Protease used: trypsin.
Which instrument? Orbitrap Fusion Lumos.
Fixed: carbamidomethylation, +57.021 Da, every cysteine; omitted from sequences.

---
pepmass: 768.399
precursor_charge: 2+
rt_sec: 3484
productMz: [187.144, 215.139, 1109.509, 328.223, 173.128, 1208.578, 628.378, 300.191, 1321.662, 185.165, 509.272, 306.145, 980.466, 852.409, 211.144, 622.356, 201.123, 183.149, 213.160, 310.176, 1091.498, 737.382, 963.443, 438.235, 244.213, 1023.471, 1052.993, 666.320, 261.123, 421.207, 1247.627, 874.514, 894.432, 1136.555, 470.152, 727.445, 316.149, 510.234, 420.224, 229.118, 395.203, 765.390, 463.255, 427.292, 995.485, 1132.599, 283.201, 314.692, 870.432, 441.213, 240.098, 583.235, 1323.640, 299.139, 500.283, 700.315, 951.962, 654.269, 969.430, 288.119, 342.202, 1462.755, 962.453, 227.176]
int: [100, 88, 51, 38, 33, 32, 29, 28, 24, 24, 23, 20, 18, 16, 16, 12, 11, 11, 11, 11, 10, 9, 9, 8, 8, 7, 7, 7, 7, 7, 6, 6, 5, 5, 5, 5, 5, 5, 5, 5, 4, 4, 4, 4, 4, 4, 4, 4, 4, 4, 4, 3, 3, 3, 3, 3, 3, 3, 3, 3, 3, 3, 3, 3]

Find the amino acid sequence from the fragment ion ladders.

The precursor, m/z 768.399 with charge state 2+, has neutral mass 1534.783 Da.

y series | from C-terminus | start H2O + H+ (19.018):
y2 310.176: +291.158 = a gap that may be K + Y (this step gives no order)
y3 438.235: +128.059 = Q
y4 509.272: +71.037 = A
y5 622.356: +113.084 = L/I
y6 737.382: +115.026 = D
y7 852.409: +115.027 = D
y8 980.466: +128.057 = Q
y9 1109.509: +129.043 = E
y10 1208.578: +99.069 = V
y11 1321.662: +113.084 = L/I
Delta (MH+ - last y): 214.13 = a gap that may be L/I + T (this step gives no order)

The b series goes from the N-terminus, and its starting value is a proton (1.007):
b2 215.139: +214.132 = a gap that may be L/I + T (this step gives no order)
b3 328.223: +113.084 = L/I
b4 427.292: +99.069 = V

What the steps support is [214.132 Da]LVEQDDLAQ[291.158 Da]; they leave the rest open. L stands for leucine or isoleucine, which have the same mass.

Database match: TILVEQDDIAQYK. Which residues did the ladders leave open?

TI weighs 214.132, for the gap of 214.132.
YK weighs 291.158, for the gap of 291.158.
The peptide's calculated mass is 1534.788 Da.

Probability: 0.99
Fragment ions:
185.165  internal-LV-CO
187.144  a2
201.123  internal-VE-CO
213.160  internal-LV
215.139  b2
227.176  internal-IL
229.118  internal-VE
310.176  y2
328.223  b3
342.202  internal-LVE
420.224  y3-H2O
421.207  y3-NH3
427.292  b4
438.235  y3
509.272  y4
622.356  y5
737.382  y6
852.409  y7
962.453  y8-H2O
963.443  y8-NH3
980.466  y8
1091.498  y9-H2O
1109.509  y9
1208.578  y10
1321.662  y11
Apparently also in the isolation window: ITGELEEVGVDYGR (2+, m/z 768.88): y3 395.203, y4 510.234, y6 666.320, y7 765.390, y8 894.432, y9 1023.471, y10 1136.555